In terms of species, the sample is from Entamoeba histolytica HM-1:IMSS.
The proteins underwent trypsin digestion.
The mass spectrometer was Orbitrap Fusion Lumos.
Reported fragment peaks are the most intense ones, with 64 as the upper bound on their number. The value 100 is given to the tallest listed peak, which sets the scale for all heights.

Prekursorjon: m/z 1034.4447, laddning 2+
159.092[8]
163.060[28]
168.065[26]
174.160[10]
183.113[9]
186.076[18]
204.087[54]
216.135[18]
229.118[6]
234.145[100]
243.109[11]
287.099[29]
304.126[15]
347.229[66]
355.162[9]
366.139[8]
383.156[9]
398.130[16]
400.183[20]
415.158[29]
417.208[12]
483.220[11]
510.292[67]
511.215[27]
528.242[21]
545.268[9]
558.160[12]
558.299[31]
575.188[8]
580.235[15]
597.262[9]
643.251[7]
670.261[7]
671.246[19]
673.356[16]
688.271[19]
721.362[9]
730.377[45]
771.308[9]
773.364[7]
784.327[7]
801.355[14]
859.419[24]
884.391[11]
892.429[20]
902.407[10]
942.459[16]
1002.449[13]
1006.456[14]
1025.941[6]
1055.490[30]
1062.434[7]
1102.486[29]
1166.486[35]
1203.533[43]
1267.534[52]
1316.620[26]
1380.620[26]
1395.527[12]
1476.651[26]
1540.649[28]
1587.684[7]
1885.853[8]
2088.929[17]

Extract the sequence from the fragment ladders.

The neutral mass of the precursor (m/z 1034.4447, 2+) is 2066.875 Da.

Reading from the C-terminal end, the y series starts at water plus a proton (19.018):
y2 234.145: +215.127 = a gap that could be K + S
y3 347.229: +113.084 = L/I
y4 510.292: +163.063 = Y
y5 673.356: +163.064 = Y
y6 730.377: +57.021 = G
y7 859.419: +129.042 = E
y8 1006.456: +147.037 = M(+15.99)
y9 1166.486: +160.030 = C(+57.02)
y10 1267.534: +101.048 = T
y11 1380.620: +113.086 = L/I
y12 1540.649: +160.029 = C(+57.02)
From the final y ion to the full peptide (MH+): 527.23 = an unassigned stretch

In the b series, reading runs from the N-terminus and begins at a proton (1.007):
b2 229.118: +228.111 = a gap that could be D + L/I, or E + V, or M + P
b4 400.183: +171.065 = a gap that could be G + N
b5 528.242: +128.059 = Q
b6 688.271: +160.029 = C(+57.02)
b7 801.355: +113.084 = L/I
b8 902.407: +101.052 = T
b9 1062.434: +160.027 = C(+57.02)
b ion 1395.527: +333.093 = an unassigned stretch

Combined: [gap 228.111][gap 171.065]QC(cam)LTC(cam)M(ox)EGYYL[gap 215.127]. These steps give only the mass of each gap. L = Leu or Ile.

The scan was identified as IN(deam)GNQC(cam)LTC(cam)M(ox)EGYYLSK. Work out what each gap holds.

228.111 Da is IN(deam), whose residues add up to 228.111.
171.065 Da is GN, whose residues add up to 171.064.
215.127 Da is SK, whose residues add up to 215.127.
Calculated mass 2066.875 Da; observed 2066.875 Da.

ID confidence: very high, 98%
Interpreted peaks:
216.14	y_2-H2O
229.12	b_2
234.15	y_2
243.11	internal-NQ
287.10	internal-N(deam)GN
347.23	y_3
383.16	b_4-NH3
400.18	b_4
415.16	internal-N(deam)GNQ
510.29	y_4
511.22	b_5-NH3
528.24	b_5
670.26	b_6-H2O
671.25	b_6-NH3
673.36	y_5
688.27	b_6
730.38	y_6
773.36	a_7
784.33	b_7-NH3
801.36	b_7
859.42	y_7
884.39	b_8-H2O
902.41	b_8
942.46	y_8-CH4SO
1002.45	precursor-CH4SO(2+)
1006.46	y_8
1025.94	precursor-NH3(2+)
1062.43	b_9
1102.49	y_9-CH4SO
1166.49	y_9
1203.53	y_10-CH4SO
1267.53	y_10
1316.62	y_11-CH4SO
1380.62	y_11
1395.53	b_12
1476.65	y_12-CH4SO
1540.65	y_12